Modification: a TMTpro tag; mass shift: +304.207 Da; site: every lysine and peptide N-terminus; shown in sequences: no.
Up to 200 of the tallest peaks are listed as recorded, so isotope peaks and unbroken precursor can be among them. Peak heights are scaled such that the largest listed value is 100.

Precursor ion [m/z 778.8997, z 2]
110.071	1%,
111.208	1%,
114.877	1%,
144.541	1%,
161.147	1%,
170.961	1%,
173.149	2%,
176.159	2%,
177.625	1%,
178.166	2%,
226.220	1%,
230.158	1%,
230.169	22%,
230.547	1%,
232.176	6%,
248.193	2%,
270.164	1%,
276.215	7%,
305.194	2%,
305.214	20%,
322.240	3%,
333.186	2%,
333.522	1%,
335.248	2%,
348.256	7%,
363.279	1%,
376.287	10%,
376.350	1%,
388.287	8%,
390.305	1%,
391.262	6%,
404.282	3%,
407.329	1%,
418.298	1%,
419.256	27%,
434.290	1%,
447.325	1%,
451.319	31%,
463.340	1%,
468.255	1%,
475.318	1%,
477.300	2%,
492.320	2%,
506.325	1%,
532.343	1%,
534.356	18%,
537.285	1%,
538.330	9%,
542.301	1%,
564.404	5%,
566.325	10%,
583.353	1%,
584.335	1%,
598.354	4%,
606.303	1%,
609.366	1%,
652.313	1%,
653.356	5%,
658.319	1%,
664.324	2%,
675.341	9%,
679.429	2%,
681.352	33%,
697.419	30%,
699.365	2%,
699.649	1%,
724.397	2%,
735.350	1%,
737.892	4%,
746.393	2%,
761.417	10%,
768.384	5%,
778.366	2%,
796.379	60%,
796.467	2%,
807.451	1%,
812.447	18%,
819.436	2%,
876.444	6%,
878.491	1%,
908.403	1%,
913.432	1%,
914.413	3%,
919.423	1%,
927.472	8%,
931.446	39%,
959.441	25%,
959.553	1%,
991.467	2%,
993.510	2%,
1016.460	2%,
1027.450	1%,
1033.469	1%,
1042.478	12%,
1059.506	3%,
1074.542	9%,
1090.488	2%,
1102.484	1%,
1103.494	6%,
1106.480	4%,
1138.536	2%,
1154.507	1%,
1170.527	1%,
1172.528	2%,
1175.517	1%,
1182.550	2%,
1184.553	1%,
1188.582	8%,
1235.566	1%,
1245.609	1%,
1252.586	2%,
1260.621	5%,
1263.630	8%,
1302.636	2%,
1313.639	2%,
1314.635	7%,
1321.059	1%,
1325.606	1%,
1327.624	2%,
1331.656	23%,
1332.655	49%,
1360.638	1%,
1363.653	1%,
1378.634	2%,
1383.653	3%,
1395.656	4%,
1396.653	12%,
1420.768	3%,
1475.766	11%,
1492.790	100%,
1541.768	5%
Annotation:
* 305.214 = cleaved tag
* 391.262 = a1
* 419.256 = b1
* 434.290 = y1-NH3
* 451.319 = y1
* 534.356 = y2-CH4SO
* 538.330 = a2
* 566.325 = b2
* 598.354 = y2
* 653.356 = a3
* 664.324 = b3-NH3
* 681.352 = b3
* 697.419 = y3-CH4SO
* 761.417 = y3
* 768.384 = a4
* 796.379 = b4
* 812.447 = y4-CH4SO
* 876.444 = y4
* 927.472 = y5-CH4SO
* 931.446 = a5
* 959.441 = b5
* 991.467 = y5
* 1042.478 = b6-CH4SO
* 1074.542 = y6-CH4SO
* 1106.480 = b6
* 1138.536 = y6
Top hit: NFDDYM[Oxidation]K (very strong)
PTMs: oxidation on M6 | Molecular formula: C57[13C]14H107N11[15N]4O21S | Theoretical neutral mass: 1555.7838 Da | Share of listed intensity explained: 47% | Bonds covered: 6 of 6 | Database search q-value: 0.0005 | Neutral mass: 1555.785 Da | Stretches of unproven order: none

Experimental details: Sampled organism(s): Mus musculus. Sample details: strain: C57BL/6J; genotype: wild type; mixed in run: ages 6, 15, 24 and 30 months. Digested with trypsin. Instrument: Orbitrap Fusion Lumos.